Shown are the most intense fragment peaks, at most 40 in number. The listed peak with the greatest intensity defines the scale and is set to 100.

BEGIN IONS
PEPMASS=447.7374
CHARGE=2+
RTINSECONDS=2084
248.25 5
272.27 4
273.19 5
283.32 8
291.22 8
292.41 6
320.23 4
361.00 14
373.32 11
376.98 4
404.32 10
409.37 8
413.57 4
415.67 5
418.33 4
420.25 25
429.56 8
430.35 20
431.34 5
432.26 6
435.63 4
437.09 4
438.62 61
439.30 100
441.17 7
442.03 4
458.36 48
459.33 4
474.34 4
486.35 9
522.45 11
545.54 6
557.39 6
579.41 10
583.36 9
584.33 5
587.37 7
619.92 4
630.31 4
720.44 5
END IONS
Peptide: SSYALTPR
Est. probability: 99%
Precursor mass error: -0.5 ppm; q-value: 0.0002; Neutral mass: 893.460 Da
Interpreted peaks:
* 272.27 = y2
* 373.32 = y3
* 486.35 = y4
* 557.39 = y5
* 361.00 = y6^2
* 404.32 = y7^2
* 409.37 = b4
* 522.45 = b5
* 320.23 = b3-H2O
* 438.62 = precursor-H2O^2

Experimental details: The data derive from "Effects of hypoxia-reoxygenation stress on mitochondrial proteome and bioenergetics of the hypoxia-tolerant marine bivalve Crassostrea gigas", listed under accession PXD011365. The sample analysed here came from Magallana gigas. Sample conditions: material: gill mitochondria; extract: phosphoprotein-enriched mitochondrial proteins. Digestion protease: trypsin. For these spectra the fragmentation method was CID. The fragment scans are low resolution (about ±0.5 m/z).